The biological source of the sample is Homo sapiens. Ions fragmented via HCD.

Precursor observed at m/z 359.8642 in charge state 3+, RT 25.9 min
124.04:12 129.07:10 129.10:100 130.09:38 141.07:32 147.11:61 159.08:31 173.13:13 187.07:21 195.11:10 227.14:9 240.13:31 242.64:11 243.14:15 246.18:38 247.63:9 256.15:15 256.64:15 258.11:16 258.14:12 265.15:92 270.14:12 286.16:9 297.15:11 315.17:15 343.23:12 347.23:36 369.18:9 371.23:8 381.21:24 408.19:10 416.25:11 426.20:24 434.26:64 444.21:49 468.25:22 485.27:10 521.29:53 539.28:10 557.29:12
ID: GEKELSSTVK
Estimated confidence: 0.99
Elemental formula: C45H80N12O18 | Bonds covered: 8 of 9 | Measured neutral mass: 1076.571 Da | Residues whose order the peaks leave open: G1-E2
Fragment matches: 129.10 is y1-H2O | 130.09 is y1-NH3 | 147.11 is y1 | 159.08 is a2 | 187.07 is b2 | 240.13 is int(EK-H2O) | 246.18 is y2 | 258.14 is int(EK) | 270.14 is b5-H2O²⁺ | 297.15 is b3-H2O | 315.17 is b3 | 347.23 is y3 | 371.23 is int(KEL) | 416.25 is y4-H2O | 426.20 is b4-H2O | 434.26 is y4 | 444.21 is b4 | 521.29 is y5 | 539.28 is b5-H2O | 557.29 is b5